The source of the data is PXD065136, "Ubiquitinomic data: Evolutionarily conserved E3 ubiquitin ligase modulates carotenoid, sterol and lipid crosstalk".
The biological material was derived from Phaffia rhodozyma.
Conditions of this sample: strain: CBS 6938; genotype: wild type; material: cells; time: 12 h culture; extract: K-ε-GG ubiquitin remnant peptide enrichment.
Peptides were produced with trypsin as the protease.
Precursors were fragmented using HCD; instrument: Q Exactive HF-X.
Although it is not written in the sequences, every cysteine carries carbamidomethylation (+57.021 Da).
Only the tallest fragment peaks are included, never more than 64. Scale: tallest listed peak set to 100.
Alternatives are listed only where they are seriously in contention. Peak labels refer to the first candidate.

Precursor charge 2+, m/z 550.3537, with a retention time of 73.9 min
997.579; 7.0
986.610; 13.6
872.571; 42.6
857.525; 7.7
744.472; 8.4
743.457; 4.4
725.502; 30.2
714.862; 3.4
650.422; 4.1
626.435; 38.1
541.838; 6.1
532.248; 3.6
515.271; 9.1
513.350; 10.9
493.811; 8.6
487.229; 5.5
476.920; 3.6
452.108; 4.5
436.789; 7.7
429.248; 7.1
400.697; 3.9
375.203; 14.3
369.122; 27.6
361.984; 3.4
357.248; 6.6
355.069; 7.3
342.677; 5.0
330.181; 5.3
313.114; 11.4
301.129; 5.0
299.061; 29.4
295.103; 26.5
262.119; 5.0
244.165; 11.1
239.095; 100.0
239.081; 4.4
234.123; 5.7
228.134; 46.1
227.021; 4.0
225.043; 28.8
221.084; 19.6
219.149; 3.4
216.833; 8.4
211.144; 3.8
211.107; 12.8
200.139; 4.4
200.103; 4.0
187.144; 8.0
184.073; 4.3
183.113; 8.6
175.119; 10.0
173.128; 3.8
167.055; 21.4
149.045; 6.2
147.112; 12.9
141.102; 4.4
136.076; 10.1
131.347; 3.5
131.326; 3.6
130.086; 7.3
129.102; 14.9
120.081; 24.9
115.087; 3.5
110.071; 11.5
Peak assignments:
- y1, 147.112
- y3, 357.248
- y4, 513.350
- y5, 626.435
- y6, 725.502
- y7, 872.571
- y7^2, 436.789
- y8, 986.610
- y8^2, 493.811
- b2, 228.134
- b3, 375.203
- b6, 743.457
- y1-H2O, 129.102
- y1-NH3, 130.086
- b2-NH3, 211.107
- a2, 200.139
- p-NH3^2, 541.838
- imm. F, 120.081
Rank 1: LNFVLRPLK
Probability: 0.99
Also possible: none found
Modifications: none
Chemical formula: C53H90N14O11
Calculated monoisotopic mass: 1098.6913 Da
Explained intensity: 39%
Backbone bonds with an ion: 7 of 8
Protein's organism: Phaffia rhodozyma
Precursor neutral mass: 1098.693 Da
Stretches of unproven order: P7-L8